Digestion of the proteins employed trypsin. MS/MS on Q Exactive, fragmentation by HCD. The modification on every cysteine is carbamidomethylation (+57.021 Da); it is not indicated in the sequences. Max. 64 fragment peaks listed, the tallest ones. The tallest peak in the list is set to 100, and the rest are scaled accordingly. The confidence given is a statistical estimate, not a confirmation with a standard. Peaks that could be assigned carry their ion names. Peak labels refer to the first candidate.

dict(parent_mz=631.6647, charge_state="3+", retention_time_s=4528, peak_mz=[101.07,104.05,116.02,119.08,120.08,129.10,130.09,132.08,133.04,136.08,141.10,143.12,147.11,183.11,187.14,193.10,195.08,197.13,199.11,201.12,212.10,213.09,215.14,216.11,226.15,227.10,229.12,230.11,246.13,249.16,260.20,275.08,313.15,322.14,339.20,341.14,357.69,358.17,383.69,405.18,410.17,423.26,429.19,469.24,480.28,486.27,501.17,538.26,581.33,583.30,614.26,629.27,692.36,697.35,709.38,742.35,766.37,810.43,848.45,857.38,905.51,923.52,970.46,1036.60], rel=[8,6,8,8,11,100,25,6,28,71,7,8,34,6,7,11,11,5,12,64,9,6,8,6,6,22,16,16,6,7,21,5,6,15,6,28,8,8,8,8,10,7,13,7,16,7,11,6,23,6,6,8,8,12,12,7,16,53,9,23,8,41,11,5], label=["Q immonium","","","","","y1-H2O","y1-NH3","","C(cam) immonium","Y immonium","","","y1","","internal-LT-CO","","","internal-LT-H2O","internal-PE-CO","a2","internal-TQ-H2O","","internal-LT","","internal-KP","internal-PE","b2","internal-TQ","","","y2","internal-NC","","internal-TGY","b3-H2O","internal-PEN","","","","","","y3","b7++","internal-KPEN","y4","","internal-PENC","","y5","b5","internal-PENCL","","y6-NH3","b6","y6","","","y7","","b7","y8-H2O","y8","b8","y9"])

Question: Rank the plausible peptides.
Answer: DLKPENCLLTQTGYLK
Confidence: high

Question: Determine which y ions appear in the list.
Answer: y1, y2, y3, y4, y5, y6, y7, y8 and y9.

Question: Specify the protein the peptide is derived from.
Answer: cGMP-dependent protein kinase egl-4 (Bma-pkg-1, A0A1U7F0T0), residues 653 to 668 (other genes whose proteins hold it: 2).